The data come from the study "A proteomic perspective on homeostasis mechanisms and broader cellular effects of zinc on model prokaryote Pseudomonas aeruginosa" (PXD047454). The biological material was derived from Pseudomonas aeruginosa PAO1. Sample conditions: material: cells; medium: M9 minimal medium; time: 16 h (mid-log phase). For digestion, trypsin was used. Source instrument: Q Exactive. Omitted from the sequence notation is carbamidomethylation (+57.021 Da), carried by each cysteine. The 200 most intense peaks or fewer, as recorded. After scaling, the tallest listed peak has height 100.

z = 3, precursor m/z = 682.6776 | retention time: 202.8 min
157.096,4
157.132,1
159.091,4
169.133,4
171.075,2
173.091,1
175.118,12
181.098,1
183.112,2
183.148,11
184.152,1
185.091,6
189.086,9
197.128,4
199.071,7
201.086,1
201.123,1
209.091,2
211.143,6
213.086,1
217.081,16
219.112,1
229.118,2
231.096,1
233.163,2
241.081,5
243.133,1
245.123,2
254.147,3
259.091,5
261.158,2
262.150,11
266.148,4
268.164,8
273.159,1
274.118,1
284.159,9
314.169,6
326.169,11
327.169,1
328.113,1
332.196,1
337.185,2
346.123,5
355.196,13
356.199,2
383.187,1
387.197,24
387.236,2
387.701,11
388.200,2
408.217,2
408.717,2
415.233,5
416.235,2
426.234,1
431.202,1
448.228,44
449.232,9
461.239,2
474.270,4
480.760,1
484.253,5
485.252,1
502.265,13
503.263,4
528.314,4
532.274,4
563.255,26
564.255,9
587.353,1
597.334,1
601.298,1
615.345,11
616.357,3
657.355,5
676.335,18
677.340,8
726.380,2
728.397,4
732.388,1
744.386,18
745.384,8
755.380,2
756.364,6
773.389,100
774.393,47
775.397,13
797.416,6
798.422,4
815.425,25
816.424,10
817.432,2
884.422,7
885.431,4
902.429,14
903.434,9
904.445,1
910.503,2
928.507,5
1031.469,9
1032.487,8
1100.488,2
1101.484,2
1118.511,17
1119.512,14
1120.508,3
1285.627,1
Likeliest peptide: SPVAFLEALSEEPLDWSR
Posterior probability: 0.99
Molecular formula: C93H140N22O30; Mass error: +0.2 ppm; Bond coverage: 16 of 17; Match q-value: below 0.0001; From protein: 6-phosphogluconolactonase (pgl, Q9X2N2); Residues: 54-71; Residues the ladder does not order: S1-P2
Ions assigned: 773.389 y6, 774.393 y6+i, 448.228 y3, 563.255 y4, 815.425 b8, 387.197 y6(2+), 744.386 b7, 676.335 y5, 1118.511 y9, 217.081 internal SE, 902.429 y7, 1119.512 y9+i, 355.196 b4, 775.397 y6+2i, 502.265 b5, 175.118 y1, 615.345 b6, 387.701 y6(2+)+i, 326.169 internal PLD, 183.148 internal PL-CO, 262.150 y2, 816.424 b8+i, 564.255 y4+i, 189.086 internal SE-CO, 903.434 y7+i, 1031.469 y8, 449.232 y3+i, 284.159 b3, 677.340 y5+i, 745.384 b7+i, 268.164 internal PVA, 199.071 internal SE-H2O, 884.422 y7-H2O, 797.416 b8-H2O, 185.091 b2, 314.169 internal LEA, 211.143 internal PL, 756.364 y6-NH3, 346.123 internal SEE, 928.507 b9, 241.081 internal EE-H2O, 259.091 internal EE, 415.233 internal PVAF, 657.355 internal PVAFLE, 484.253 b5-H2O, 197.128 internal PV, 157.096 a2, 169.133 internal PV-CO, 528.314 internal PVAFL, 266.148 b3-H2O, 159.091 W immonium, 474.270 a5, 885.431 y7-H2O+i, 798.422 b8-H2O+i, 1120.508 y9+2i, 755.380 y6-H2O, 183.112 internal LS-H2O, 726.380 b7-H2O, 337.185 b4-H2O, 261.158 internal FL, 388.200 y6(2+)+2i, 1101.484 y9-NH3, 245.123 y2-NH3, 1100.488 y9-H2O, 817.432 b8+2i, 461.239 internal AFLE, 910.503 b9-H2O, 229.118 internal LD, 356.199 b4+i, 233.163 internal FL-CO, 416.235 internal PVAF+i, 328.113 internal SEE-H2O, 332.196 internal AFL, 904.445 y7+2i, 587.353 a6, 243.133 internal LE, 201.123 internal LS, 231.096 internal EE-CO, 597.334 b6-H2O, 219.112 internal AF, 327.169 internal PLD+i, 485.252 b5-H2O+i, 201.086 internal EA, 431.202 y3-NH3, 184.152 internal PL-CO+i, 274.118 internal WS, 173.091 internal EA-CO